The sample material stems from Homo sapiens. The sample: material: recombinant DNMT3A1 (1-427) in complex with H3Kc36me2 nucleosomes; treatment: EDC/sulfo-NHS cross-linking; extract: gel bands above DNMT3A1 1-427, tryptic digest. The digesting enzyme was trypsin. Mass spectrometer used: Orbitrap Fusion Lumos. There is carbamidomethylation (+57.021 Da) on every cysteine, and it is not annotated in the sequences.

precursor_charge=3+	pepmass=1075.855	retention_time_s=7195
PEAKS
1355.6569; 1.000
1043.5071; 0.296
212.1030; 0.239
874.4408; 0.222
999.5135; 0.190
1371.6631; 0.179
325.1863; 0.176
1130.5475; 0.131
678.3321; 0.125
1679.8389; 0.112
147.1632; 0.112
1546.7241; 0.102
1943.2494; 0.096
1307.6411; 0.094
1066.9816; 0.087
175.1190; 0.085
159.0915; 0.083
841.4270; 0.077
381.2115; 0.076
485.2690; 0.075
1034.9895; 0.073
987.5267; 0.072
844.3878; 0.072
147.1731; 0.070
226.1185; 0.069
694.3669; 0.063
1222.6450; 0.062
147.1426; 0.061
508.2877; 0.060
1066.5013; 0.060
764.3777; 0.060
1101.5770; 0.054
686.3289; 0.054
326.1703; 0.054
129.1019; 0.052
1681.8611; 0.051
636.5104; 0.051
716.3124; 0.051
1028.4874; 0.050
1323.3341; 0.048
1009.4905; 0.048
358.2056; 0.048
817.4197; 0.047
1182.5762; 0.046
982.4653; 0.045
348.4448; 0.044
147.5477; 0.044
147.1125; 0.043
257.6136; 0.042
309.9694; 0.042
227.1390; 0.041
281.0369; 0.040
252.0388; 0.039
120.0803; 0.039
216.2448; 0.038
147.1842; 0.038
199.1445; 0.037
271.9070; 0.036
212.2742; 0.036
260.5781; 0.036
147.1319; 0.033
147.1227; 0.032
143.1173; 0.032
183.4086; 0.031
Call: [+42.0106]-IAATMENAQKGEIM[+15.9949]PNIPQMSAFWYAVR
How sure: less likely
Assigned peaks:
m/z 175.1190: y1
m/z 508.2877: y4
m/z 694.3669: y5
m/z 999.5135: y8
m/z 1130.5475: y9
m/z 1355.6569: y11
m/z 678.3321: y11++
m/z 1679.8389: y14
m/z 227.1390: b2
m/z 844.3878: b8
m/z 1546.7241: b14
m/z 1182.5762: y20-H2O++
m/z 381.2115: b4-H2O
m/z 199.1445: a2
m/z 212.1030: int(PN)
m/z 226.1185: int(PQ)
m/z 325.1863: int(PNI)
m/z 120.0803: Imm-F
m/z 159.0915: Imm-W